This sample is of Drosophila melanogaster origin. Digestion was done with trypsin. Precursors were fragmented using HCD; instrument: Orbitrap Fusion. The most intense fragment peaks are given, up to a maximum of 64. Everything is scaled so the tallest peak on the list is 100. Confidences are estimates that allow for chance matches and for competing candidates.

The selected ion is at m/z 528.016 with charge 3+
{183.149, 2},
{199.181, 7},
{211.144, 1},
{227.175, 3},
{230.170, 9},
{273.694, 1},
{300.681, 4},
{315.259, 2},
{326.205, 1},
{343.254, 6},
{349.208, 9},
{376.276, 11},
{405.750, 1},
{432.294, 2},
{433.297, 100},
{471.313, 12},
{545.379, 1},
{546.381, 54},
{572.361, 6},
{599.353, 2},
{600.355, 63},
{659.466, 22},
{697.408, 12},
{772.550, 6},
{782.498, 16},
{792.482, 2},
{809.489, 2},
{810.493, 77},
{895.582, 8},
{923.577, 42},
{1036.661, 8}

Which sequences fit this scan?
#1 [TMT6plex]-LQEPLLLLGK[TMT6plex] [very strong, 99%]

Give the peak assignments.
| m/z | ion |
|---|---|
| 183.149 | int. PL-CO |
| 199.181 | int. LL-CO |
| 211.144 | int. PL |
| 227.175 | int. LL |
| 230.170 | whole tag |
| 273.694 | y3++ |
| 315.259 | a1 |
| 343.254 | b1 |
| 376.276 | y1 |
| 433.297 | y2 |
| 471.313 | b2 |
| 546.381 | y3 |
| 572.361 | a3 |
| 600.355 | b3 |
| 659.466 | y4 |
| 697.408 | b4 |
| 772.550 | y5 |
| 782.498 | a5 |
| 792.482 | b5-H2O |
| 810.493 | b5 |
| 895.582 | a6 |
| 923.577 | b6 |
| 1036.661 | b7 |